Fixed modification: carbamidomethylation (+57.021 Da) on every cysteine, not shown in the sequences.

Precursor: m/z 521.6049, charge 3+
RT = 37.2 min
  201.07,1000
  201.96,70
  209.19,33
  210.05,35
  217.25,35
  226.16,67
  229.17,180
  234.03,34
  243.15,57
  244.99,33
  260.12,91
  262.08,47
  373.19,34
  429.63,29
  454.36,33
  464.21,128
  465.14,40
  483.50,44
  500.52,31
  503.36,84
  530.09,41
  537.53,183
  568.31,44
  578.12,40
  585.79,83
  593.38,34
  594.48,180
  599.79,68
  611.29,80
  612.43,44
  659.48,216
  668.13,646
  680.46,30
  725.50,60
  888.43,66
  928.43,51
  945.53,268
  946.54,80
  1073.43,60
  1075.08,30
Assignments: {"a2": 201.07, "b2": 229.17, "y2-NH3": 243.15, "y2": 260.12, "y4": 464.21, "y4 13C": 465.14, "y9²⁺": 537.53, "y10-NH3²⁺ or y10-H2O²⁺": 585.79, "y5-H2O": 593.38, "y10²⁺": 594.48, "y5": 611.29, "y11-NH3²⁺": 659.48, "y11²⁺": 668.13, "y6": 725.50, "y7": 888.43, "y8-NH3": 928.43, "y8": 945.53, "y8 13C": 946.54, "y9": 1073.43}
Leading candidate: DLFNKGYNFGFLK [0.99]
Modified residues: none; Elemental formula: C76H107N17O19; Precursor error: -0.0 ppm; Share of listed intensity explained: 79%; Bond coverage: 9 of 12; Protein match: Probable voltage-dependent anion-selective channel (vdac-1, Q21752); Location: 15-27; Species: Caenorhabditis elegans; Precursor neutral mass: 1561.793 Da; Order not shown by the fragments: D1-L2, G10-F11, L12-K13

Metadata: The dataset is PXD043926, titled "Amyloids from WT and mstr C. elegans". The specimen is from Caenorhabditis elegans. Sample details: strain: N2; genotype: wild type; material: whole worms; time: young adult; extract: amyloid enrichment (water-recovered, NaCl-precipitated insoluble fraction). Peptides were produced with trypsin as the protease. Peptides were fragmented with HCD and the spectra were recorded on Orbitrap Fusion Lumos. Fragment masses are of low resolution, good to about 0.5 m/z.